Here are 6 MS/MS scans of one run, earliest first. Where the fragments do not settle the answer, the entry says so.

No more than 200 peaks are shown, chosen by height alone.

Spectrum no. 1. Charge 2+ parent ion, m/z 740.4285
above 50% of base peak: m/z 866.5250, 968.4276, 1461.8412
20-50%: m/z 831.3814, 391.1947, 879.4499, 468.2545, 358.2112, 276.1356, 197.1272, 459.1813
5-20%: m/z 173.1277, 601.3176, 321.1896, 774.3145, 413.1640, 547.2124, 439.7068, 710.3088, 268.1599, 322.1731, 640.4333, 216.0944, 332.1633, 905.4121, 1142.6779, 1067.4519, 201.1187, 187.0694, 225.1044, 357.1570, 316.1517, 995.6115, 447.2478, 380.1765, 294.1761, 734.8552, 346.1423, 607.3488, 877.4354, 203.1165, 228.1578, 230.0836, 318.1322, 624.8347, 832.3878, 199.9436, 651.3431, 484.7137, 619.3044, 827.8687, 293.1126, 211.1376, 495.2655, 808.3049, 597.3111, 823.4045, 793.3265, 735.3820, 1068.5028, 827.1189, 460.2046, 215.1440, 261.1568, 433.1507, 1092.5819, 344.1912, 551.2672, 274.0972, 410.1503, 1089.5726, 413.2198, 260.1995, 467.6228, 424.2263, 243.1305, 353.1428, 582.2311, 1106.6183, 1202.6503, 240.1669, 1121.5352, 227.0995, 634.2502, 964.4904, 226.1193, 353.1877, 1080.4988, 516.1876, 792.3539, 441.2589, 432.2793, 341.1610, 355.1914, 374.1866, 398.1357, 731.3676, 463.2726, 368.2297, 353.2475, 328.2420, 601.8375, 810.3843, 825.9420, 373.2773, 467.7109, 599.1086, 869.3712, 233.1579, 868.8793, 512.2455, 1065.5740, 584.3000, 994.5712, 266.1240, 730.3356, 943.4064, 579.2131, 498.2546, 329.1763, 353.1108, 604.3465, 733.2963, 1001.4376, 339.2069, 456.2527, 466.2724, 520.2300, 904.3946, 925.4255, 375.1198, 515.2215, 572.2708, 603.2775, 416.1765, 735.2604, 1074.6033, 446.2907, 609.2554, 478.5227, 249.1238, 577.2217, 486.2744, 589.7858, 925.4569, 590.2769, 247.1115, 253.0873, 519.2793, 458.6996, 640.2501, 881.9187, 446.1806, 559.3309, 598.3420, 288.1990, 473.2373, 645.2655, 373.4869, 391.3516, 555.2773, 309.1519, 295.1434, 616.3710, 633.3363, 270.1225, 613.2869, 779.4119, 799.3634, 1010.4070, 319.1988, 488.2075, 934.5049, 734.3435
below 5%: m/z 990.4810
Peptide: QPIFQPEGPIILK (0.90)
What each peak is:
| m/z | ion |
|---|---|
| 226.1193 | b2 |
| 260.1995 | y2 |
| 321.1896 | b3-H2O |
| 322.1731 | b3-NH3 |
| 339.2069 | b3 |
| 373.2773 | y3 |
| 468.2545 | b4-H2O |
| 486.2744 | b4 |
| 597.3111 | b5-NH3 |
| 640.4333 | y6 |
| 823.4045 | b7-NH3 |
| 866.5250 | y8 |
| 879.4499 | b8-H2O |
| 1089.5726 | b10-H2O |
| 1202.6503 | b11-H2O |

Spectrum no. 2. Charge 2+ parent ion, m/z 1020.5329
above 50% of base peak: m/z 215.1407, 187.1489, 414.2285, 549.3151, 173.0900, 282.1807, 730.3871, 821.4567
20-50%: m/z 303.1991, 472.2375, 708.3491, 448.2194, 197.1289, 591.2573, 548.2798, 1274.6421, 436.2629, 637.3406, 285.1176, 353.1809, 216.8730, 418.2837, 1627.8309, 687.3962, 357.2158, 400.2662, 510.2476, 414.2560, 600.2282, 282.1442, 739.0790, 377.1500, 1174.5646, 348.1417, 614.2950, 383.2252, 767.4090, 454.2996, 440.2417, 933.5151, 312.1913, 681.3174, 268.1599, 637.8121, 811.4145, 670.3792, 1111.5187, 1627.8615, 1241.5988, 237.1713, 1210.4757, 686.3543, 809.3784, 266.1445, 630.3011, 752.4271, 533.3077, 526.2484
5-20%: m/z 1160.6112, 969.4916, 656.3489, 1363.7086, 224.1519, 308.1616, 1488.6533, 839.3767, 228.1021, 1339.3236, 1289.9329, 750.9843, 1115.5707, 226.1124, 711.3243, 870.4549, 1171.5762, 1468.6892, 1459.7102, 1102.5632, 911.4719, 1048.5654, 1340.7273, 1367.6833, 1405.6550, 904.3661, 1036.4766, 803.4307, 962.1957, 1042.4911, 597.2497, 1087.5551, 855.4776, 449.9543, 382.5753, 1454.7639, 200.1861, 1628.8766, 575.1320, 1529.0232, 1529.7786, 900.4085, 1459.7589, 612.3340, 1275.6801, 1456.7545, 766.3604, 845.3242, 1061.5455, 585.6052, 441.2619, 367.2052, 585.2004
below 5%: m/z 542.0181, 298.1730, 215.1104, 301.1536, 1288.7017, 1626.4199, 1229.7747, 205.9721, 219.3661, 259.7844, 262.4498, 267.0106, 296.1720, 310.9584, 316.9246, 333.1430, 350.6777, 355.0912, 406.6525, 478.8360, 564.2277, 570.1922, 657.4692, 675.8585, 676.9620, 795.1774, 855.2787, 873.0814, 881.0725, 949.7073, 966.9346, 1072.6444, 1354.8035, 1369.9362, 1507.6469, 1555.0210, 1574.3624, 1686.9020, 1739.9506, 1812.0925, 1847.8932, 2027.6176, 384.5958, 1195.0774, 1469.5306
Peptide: LTAQPAPSPEDLALSMGTIK (0.90)
What each peak is:
| m/z | ion |
|---|---|
| 197.1289 | b2-H2O |
| 215.1407 | b2 |
| 268.1599 | b3-H2O |
| 414.2285 | b4 |
| 549.3151 | y5 |
| 803.4307 | y8-NH3 |
| 1048.5654 | y10 |
| 1274.6421 | y12 |
| 1529.7786 | y15 |

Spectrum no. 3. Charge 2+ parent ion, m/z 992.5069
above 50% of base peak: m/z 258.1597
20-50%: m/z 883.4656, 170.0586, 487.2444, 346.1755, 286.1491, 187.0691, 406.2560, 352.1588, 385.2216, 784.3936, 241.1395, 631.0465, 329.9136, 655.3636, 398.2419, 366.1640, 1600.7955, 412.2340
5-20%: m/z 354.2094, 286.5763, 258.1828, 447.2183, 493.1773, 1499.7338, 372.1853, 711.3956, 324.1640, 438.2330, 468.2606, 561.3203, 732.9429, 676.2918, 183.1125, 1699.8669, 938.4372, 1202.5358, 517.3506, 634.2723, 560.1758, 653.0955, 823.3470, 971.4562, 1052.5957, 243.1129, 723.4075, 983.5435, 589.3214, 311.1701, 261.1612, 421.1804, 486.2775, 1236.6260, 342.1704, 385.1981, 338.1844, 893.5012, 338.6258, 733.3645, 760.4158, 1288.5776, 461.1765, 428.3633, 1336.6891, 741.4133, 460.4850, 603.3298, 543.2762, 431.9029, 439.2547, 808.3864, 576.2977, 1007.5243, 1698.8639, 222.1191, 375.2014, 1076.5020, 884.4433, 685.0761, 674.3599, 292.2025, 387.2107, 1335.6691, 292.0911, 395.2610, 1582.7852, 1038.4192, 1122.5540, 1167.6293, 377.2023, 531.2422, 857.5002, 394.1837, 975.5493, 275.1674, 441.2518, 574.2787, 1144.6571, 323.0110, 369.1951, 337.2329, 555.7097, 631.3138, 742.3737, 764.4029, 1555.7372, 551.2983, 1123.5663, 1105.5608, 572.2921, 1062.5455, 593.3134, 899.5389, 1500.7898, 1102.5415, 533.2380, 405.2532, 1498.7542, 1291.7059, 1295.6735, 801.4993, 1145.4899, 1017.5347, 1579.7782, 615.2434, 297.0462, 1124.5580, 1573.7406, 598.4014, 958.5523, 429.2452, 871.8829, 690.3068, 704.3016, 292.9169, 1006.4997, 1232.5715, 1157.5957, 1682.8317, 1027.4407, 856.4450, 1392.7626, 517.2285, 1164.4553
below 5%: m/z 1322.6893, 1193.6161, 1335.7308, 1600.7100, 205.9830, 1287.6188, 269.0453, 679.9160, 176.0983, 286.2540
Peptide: VWVTYTLDGGELVVNYR (0.90)
What each peak is:
| m/z | ion |
|---|---|
| 258.1597 | a2 |
| 286.1491 | b2 |
| 338.1844 | y2 |
| 385.2216 | b3 |
| 468.2606 | b4-H2O |
| 486.2775 | b4 |
| 551.2983 | y4 |
| 631.3138 | b5-H2O |
| 1335.6691 | y12 |
| 1498.7542 | y13 |
| 1582.7852 | y14-NH3 |
| 1698.8639 | y15 |
| 1699.8669 | y15 iso1 |

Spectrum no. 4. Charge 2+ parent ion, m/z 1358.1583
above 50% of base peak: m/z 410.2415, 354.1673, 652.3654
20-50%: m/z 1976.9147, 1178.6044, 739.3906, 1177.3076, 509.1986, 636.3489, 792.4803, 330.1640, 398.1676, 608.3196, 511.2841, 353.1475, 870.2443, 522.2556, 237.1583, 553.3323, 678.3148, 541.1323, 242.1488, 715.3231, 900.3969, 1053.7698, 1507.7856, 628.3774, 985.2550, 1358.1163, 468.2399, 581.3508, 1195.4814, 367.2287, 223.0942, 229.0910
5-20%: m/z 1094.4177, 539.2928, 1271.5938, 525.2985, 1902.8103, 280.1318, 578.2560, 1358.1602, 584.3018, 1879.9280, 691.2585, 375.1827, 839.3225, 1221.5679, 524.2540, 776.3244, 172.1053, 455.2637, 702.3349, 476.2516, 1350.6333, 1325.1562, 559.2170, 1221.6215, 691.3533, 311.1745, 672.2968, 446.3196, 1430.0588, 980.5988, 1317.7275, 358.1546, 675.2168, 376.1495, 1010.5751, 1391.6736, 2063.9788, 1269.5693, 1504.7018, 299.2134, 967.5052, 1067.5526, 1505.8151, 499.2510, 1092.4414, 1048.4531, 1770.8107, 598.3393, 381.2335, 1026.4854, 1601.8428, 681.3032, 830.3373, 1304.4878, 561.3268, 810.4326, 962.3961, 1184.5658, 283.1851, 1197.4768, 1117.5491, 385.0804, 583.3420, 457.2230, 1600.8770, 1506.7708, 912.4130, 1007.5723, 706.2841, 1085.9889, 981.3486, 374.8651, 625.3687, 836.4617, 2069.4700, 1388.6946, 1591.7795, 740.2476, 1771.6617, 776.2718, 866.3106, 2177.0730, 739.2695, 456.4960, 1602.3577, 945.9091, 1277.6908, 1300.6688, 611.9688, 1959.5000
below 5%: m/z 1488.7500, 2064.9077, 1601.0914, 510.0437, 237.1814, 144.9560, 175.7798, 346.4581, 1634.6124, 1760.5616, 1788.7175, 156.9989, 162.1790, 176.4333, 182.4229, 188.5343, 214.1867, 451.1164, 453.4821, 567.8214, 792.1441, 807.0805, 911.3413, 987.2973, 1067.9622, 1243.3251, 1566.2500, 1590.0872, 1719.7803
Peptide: APLQELSPSEEEALRLDFSNNGWL (0.60)
What each peak is:
| m/z | ion |
|---|---|
| 410.2415 | b4 |
| 522.2556 | b5-NH3 |
| 539.2928 | b5 |
| 652.3654 | b6 |
| 672.2968 | y6-H2O |
| 739.3906 | b7 |
| 836.4617 | b8 |
| 1048.4531 | y9-NH3 |
| 1221.6215 | y10 |
| 1388.6946 | y12-NH3 |
| 1976.9147 | y17 |
| 2063.9788 | y18 |
| 2177.0730 | y19 |

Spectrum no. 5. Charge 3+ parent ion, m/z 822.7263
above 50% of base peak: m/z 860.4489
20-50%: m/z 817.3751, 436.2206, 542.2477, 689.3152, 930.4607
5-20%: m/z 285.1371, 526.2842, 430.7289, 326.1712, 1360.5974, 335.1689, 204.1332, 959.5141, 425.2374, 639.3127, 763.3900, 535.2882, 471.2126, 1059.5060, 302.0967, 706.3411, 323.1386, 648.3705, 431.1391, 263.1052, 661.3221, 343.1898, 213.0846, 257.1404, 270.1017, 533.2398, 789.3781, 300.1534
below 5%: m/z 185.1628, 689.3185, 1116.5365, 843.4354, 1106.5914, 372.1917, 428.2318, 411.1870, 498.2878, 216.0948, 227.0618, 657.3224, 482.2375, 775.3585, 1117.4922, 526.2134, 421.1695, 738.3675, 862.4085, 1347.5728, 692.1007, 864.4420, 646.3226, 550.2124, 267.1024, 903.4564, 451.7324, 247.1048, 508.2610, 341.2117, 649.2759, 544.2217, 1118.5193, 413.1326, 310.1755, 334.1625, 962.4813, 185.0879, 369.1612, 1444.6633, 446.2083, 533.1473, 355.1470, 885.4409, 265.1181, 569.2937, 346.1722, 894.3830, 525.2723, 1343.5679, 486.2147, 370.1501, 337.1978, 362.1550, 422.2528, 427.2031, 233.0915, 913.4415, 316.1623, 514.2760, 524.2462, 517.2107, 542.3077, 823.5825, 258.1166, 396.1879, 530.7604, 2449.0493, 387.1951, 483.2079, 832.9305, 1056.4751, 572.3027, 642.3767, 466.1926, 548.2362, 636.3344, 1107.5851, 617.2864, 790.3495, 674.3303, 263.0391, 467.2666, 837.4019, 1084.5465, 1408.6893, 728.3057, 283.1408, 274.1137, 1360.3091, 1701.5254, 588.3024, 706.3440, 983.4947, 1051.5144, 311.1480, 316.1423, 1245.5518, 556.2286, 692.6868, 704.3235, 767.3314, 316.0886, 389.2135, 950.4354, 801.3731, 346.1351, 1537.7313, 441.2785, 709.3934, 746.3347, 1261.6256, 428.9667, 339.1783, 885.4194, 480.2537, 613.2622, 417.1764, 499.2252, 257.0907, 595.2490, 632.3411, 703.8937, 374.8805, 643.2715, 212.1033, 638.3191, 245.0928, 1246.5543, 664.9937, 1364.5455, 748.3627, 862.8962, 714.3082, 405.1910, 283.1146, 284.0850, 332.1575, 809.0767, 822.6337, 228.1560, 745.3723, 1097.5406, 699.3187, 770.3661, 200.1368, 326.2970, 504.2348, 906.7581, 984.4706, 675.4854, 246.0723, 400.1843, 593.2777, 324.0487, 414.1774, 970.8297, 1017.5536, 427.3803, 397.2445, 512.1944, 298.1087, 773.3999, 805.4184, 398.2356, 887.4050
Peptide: HFWAFQLEGEDFVPDIVTMGK (0.99)
What each peak is:
| m/z | ion |
|---|---|
| 204.1332 | y2 |
| 213.0846 | PD internal |
| 257.1404 | a2 |
| 284.0850 | GED-H2O internal |
| 285.1371 | b2 |
| 300.1534 | LEG internal |
| 302.0967 | GED internal |
| 326.1712 | PDI internal |
| 335.1689 | y3 |
| 389.2135 | FQL internal |
| 400.1843 | b6-H2O++ |
| 405.1910 | FWA internal |
| 425.2374 | VPDI internal |
| 430.7289 | y8++ |
| 431.1391 | EGED internal |
| 436.2206 | y4 |
| 471.2126 | b3 |
| 524.2462 | b4-H2O |
| 526.2842 | PDIVT internal |
| 535.2882 | y5 |
| 542.2477 | b4 |
| 648.3705 | y6 |
| 657.3224 | PDIVTM internal |
| 661.3221 | a5 |
| 689.3185 | b5 |
| 763.3900 | y7 |
| 789.3781 | a6 |
| 817.3751 | b6 |
| 843.4354 | y8-NH3 |
| 860.4489 | y8 |
| 913.4415 | b7-NH3 |
| 930.4607 | b7 |
| 959.5141 | y9 |
| 1059.5060 | b8 |
| 1106.5914 | y10 |
| 1107.5851 | y10 iso1 |
| 1116.5365 | b9 |
| 1245.5518 | b10 |
| 1246.5543 | b10 iso1 |
| 1343.5679 | b11-NH3 |
| 1360.5974 | b11 |

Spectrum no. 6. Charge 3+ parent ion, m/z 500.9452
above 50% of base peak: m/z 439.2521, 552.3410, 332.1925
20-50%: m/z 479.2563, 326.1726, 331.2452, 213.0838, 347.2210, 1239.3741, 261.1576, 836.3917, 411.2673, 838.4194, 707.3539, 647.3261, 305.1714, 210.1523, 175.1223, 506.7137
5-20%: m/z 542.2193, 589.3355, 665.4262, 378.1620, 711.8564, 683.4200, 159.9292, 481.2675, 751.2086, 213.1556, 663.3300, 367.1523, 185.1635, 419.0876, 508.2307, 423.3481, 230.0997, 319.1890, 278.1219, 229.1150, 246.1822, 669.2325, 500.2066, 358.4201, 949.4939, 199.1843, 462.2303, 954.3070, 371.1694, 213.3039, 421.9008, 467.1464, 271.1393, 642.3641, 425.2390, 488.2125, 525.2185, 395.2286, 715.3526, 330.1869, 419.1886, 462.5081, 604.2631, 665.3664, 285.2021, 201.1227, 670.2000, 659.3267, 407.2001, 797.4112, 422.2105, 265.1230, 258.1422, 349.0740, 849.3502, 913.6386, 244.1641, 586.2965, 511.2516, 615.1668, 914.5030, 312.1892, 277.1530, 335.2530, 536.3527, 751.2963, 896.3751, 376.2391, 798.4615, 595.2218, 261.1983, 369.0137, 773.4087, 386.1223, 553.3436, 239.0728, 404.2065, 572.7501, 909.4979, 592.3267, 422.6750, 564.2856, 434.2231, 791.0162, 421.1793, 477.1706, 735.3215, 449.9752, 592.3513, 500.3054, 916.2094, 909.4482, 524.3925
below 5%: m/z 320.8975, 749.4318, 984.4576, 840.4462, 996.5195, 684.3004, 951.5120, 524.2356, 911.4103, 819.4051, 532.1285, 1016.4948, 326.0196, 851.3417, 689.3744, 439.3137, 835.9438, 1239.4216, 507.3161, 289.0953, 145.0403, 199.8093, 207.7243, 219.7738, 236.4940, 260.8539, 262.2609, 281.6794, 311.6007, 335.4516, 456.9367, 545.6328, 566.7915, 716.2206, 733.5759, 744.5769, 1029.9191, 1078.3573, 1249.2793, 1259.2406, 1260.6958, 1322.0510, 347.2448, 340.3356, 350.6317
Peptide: LPDLLLEDLFGQK (0.99)
What each peak is:
| m/z | ion |
|---|---|
| 258.1422 | y2-NH3 |
| 326.1726 | b3 |
| 332.1925 | y3 |
| 439.2521 | b4 |
| 462.2303 | y4-NH3 |
| 479.2563 | y4 |
| 552.3410 | b5 |
| 553.3436 | b5 iso1 |
| 592.3513 | y5 |
| 665.4262 | b6 |
| 689.3744 | y6-H2O |
| 819.4051 | y7-NH3 |
| 909.4979 | b8 |
| 949.4939 | y8 |

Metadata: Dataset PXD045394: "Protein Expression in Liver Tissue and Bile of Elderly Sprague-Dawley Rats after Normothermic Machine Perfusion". Sample source (organism): Rattus norvegicus. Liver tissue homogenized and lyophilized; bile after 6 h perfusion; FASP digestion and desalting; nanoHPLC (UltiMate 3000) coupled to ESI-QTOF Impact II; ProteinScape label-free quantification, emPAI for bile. The proteins had been digested by trypsin. What were the spectra measured on? impact II.